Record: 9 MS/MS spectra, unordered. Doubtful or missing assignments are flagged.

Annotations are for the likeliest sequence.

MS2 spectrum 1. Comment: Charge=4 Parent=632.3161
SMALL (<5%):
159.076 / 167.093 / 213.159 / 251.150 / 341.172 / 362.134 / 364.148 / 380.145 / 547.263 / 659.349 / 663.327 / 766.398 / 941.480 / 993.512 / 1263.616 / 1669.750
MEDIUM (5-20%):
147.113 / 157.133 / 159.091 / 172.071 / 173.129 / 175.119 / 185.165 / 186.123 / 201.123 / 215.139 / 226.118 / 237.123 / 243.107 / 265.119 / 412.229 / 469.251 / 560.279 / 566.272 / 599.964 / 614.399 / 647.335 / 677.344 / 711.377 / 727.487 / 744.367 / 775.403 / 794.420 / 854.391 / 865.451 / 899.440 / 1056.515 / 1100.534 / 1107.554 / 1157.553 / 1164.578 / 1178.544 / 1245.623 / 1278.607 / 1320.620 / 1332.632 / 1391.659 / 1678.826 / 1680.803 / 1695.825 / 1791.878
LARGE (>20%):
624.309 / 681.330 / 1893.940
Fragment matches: no ion series assigned
Putative IDs: unknown

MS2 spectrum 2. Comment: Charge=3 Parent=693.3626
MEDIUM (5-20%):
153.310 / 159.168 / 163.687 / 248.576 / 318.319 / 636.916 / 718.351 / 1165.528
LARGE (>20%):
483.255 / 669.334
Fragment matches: no ion series assigned
Putative IDs: no confident match

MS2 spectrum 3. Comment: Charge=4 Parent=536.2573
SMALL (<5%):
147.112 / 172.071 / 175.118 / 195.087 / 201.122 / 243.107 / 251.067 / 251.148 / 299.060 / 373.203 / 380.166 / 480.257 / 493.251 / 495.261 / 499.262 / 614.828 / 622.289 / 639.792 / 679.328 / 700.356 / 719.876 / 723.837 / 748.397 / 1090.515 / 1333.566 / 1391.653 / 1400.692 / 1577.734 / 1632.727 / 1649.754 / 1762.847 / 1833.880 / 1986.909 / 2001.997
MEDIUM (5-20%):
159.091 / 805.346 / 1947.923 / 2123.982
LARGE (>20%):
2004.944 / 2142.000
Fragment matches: no ion series assigned
Putative IDs: no peptide assigned

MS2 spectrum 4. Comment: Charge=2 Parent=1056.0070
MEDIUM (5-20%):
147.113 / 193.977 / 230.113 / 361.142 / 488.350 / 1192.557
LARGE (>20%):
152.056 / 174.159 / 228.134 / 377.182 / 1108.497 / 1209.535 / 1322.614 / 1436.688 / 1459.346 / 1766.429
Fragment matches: no ion series assigned
Putative IDs: no confident match

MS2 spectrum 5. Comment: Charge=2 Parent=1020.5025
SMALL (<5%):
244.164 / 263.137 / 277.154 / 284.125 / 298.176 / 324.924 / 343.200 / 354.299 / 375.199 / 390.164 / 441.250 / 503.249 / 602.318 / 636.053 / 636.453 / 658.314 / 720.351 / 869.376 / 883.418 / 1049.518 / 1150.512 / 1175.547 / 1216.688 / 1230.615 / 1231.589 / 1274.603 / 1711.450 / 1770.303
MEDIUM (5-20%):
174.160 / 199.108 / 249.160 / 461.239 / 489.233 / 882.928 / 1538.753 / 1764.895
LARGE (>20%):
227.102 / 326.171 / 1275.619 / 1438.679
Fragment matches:
- 1275.619: y12
- 326.171: internal PEV
- 227.102: internal PE
- 1438.679: y13
- 489.233: internal PEVY
- 199.108: internal PE-CO
- 249.160: a2
- 602.318: b5
- 1049.518: y10
- 244.164: y2
- 503.249: b4
- 284.125: internal PEG
- 390.164: internal YPE
- 263.137: internal VY
- 277.154: b2
Putative IDs:
- YLPEVYPEGFQGTSLS(+27.99)PK	15%
- YLPEVYPEGFQGTS(+27.99)LSPK	15%
- YLPEVYPEGFQGT(+27.99)SLSPK	10%
Localization is not certain.

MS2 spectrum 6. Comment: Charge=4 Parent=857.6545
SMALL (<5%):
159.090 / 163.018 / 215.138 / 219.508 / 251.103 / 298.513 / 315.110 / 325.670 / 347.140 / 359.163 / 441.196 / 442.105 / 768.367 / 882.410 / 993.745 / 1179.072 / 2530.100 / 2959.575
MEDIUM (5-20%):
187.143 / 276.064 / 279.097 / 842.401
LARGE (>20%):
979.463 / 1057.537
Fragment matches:
- 979.463: y9
- 279.097: b2
- 276.064: internal C(+57.02)D
- 187.143: internal TL-CO
- 315.110: internal PGC(+57.02)
- 882.410: y8
- 215.138: internal TL
- 251.103: a2
- 768.367: y6
Putative IDs:
- YDTPGC(+57.02)PTLPHHLIALC(+57.02)DISADPGGSVEFMR as its M+1 isotope	60%

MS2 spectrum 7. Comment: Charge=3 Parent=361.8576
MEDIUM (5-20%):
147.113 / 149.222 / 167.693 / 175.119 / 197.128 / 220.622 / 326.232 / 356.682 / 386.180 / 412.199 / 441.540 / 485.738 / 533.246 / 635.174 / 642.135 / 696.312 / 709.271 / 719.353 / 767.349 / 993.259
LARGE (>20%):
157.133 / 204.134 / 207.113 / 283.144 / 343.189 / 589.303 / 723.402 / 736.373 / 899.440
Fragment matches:
- 736.373: y6
- 204.134: y2
- 589.303: y5
- 157.133: a2
- 899.440: y7
- 147.113: y1
- 485.738: y8(2+)
- 533.246: internal FNRN(+0.98)
- 386.180: internal NRN(+0.98)
- 719.353: y6-NH3
Putative IDs:
- IAYFNRN(+0.98)GK	98%
Molecular formula: C49H74N14O14; Calculated mass: 1082.5509 Da; Precursor error: +0.1 ppm; Protein's organism: Caenorhabditis elegans; Order not shown by the fragments: N5-N7

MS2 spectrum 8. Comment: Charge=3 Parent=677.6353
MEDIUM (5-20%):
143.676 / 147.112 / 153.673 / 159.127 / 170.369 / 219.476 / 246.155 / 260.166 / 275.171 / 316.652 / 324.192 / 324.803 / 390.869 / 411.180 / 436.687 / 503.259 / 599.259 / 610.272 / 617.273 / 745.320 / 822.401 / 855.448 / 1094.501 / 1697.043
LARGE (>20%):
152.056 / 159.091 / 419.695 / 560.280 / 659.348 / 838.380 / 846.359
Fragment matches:
- 419.695: b7(2+)
- 838.380: b7
- 147.112: y1
- 610.272: b5
- 275.171: y2
- 599.259: b10-H2O(2+)
- 411.180: b7-NH3(2+)
Putative IDs:
- RDHSNLDVDYDDFYQK as its M+1 isotope	90%
Molecular formula: C88H124N24O32; Calculated mass: 2028.8813 Da; Protein's organism: Caenorhabditis elegans; Order not shown by the fragments: R1-N5, L6-D7, V8-Y14

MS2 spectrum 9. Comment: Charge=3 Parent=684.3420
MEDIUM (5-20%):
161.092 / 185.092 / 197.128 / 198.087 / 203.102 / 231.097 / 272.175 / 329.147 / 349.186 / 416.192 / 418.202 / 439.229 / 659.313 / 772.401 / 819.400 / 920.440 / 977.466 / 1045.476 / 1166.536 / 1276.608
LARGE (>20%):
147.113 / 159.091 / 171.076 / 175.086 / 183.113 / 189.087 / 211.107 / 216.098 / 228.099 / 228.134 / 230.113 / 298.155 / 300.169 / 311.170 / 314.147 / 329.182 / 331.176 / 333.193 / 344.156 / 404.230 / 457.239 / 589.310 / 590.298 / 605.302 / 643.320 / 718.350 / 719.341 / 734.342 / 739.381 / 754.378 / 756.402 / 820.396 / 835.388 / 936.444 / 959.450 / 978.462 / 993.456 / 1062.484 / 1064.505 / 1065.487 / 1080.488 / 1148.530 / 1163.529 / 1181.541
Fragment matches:
- 147.113: y1
- 230.113: b3
- 333.193: y2
- 159.091: immonium W
- 719.341: y12(2+)
- 819.400: y14(2+)
Putative IDs:
- AASLAAESTVDGE(+57.02)AIKM(+15.99)WK	5%
- AASLAAESTVDGEAIK(+57.02)M(+15.99)WK	5%
- AASLAAE(+57.02)STVDGEAIKM(+15.99)WK	5%
- AASLAAESTVD(+57.02)GEAIKM(+15.99)WK	5%
Localization is not certain.

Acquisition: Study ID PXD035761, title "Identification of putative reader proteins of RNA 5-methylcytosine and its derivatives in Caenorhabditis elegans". Derived from Caenorhabditis elegans. RNA pulldown study to find proteins that read 5-methylcytosine (m5C) and its oxidised derivatives (hm5C, hm5Cm, f5C) in C. elegans. Biotinylated RNA baits carrying modified cytosines in single-strand, double-strand and loop contexts were incubated with whole-worm lysates from gravid adults, with beads-only and unmodified-C baits as controls, in biological triplicate. Proteins were digested with trypsin. Instrument of acquisition: Q Exactive. Peaks come from MaxQuant's processed lists, in which most multiply charged fragments are given as 1+.